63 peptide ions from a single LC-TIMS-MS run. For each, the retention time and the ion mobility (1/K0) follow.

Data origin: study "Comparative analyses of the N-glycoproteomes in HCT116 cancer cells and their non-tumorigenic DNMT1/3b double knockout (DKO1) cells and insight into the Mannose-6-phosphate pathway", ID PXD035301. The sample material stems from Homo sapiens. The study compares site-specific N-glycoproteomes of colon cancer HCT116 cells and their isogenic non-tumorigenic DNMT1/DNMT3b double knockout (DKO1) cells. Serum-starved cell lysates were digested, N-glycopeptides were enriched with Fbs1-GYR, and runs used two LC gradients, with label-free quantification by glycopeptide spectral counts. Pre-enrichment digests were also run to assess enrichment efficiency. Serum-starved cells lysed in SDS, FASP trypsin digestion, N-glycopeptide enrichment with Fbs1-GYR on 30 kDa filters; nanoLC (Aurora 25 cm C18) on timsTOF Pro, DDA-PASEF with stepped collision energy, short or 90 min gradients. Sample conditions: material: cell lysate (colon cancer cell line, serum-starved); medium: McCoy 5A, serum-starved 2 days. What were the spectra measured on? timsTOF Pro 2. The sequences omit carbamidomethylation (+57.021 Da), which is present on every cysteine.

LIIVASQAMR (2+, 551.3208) RT 41.9 min; 1/K0 = 0.907
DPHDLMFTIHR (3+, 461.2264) RT 25.3 min; 1/K0 = 0.757
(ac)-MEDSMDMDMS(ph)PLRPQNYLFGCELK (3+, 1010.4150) RT 51.1 min; 1/K0 = 1.068
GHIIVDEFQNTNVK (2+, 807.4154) RT 23.9 min; 1/K0 = 1.044
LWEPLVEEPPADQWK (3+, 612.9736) RT 41.8 min; 1/K0 = 0.834
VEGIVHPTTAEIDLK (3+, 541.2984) RT 26.9 min; 1/K0 = 0.899
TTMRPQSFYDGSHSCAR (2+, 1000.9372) RT 14.5 min; 1/K0 = 1.152
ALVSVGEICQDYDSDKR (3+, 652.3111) RT 27.5 min; 1/K0 = 0.896
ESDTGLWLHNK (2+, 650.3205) RT 18.6 min; 1/K0 = 0.973
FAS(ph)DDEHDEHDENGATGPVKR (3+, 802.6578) RT 11.4 min; 1/K0 = 0.918
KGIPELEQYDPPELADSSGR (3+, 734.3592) RT 32.7 min; 1/K0 = 0.921
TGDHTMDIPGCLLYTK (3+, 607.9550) RT 32.9 min; 1/K0 = 0.842
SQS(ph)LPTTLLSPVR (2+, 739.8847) RT 40.1 min; 1/K0 = 1.016
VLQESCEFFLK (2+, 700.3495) RT 33.4 min; 1/K0 = 1.005
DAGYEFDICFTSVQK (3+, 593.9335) RT 41.2 min; 1/K0 = 0.842
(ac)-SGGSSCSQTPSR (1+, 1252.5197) RT 7.1 min; 1/K0 = 1.531
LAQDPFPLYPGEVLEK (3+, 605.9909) RT 44.1 min; 1/K0 = 0.815
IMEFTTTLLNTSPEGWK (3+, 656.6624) RT 45.9 min; 1/K0 = 0.880
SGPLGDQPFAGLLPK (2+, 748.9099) RT 43.2 min; 1/K0 = 1.035
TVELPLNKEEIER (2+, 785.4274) RT 25.4 min; 1/K0 = 1.103
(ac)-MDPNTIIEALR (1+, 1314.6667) RT 50.8 min; 1/K0 = 1.538
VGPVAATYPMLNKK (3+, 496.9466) RT 23.2 min; 1/K0 = 0.757
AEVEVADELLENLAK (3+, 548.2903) RT 46.6 min; 1/K0 = 0.870
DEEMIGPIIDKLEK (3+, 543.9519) RT 39.1 min; 1/K0 = 0.816
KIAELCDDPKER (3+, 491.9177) RT 10.3 min; 1/K0 = 0.826
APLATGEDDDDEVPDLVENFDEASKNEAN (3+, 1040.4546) RT 43.2 min; 1/K0 = 1.055
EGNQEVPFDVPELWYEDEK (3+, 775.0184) RT 47.4 min; 1/K0 = 0.950
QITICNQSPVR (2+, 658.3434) RT 19.9 min; 1/K0 = 0.935
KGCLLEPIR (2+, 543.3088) RT 17.6 min; 1/K0 = 0.882
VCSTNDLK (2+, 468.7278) RT 6.5 min; 1/K0 = 0.830
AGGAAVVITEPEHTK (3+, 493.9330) RT 15.6 min; 1/K0 = 0.848
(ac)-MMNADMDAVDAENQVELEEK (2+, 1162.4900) RT 42.8 min; 1/K0 = 1.352
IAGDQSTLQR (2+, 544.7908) RT 10.3 min; 1/K0 = 0.860
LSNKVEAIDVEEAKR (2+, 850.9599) RT 16.2 min; 1/K0 = 1.079
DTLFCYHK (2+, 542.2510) RT 18.6 min; 1/K0 = 0.855
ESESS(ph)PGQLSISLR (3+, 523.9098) RT 15.6 min; 1/K0 = 0.863
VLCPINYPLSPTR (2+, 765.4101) RT 33.5 min; 1/K0 = 1.034
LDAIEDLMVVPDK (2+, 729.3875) RT 42.7 min; 1/K0 = 1.021
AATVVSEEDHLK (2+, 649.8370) RT 17.8 min; 1/K0 = 0.971
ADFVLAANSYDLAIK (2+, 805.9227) RT 41.1 min; 1/K0 = 1.106
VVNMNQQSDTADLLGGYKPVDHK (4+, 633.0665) RT 26.7 min; 1/K0 = 0.882
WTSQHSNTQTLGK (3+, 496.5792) RT 8.2 min; 1/K0 = 0.753
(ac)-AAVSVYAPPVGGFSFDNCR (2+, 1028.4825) RT 48.6 min; 1/K0 = 1.207
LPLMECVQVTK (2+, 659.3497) RT 31.2 min; 1/K0 = 0.969
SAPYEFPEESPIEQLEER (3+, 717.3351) RT 41.0 min; 1/K0 = 0.902
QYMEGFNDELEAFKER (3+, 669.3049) RT 35.2 min; 1/K0 = 0.939
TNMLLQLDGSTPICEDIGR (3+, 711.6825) RT 43.1 min; 1/K0 = 0.887
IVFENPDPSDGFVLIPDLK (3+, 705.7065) RT 50.0 min; 1/K0 = 0.976
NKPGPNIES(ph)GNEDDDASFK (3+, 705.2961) RT 19.6 min; 1/K0 = 0.875
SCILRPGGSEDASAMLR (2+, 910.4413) RT 25.3 min; 1/K0 = 1.136
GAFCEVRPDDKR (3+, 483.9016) RT 10.1 min; 1/K0 = 0.760
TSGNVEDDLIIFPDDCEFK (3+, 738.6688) RT 45.3 min; 1/K0 = 0.973
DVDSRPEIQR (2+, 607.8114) RT 10.9 min; 1/K0 = 0.928
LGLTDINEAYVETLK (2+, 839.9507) RT 41.9 min; 1/K0 = 1.107
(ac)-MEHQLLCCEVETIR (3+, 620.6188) RT 37.0 min; 1/K0 = 0.860
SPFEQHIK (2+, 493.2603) RT 10.6 min; 1/K0 = 0.855
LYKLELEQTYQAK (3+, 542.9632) RT 25.4 min; 1/K0 = 0.842
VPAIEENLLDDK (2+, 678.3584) RT 32.0 min; 1/K0 = 0.993
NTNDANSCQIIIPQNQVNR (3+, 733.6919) RT 24.4 min; 1/K0 = 0.910
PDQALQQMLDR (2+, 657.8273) RT 27.7 min; 1/K0 = 0.965
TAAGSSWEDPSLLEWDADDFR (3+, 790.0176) RT 47.8 min; 1/K0 = 1.013
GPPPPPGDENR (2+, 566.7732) RT 8.2 min; 1/K0 = 0.874
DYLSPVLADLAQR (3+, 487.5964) RT 45.2 min; 1/K0 = 0.816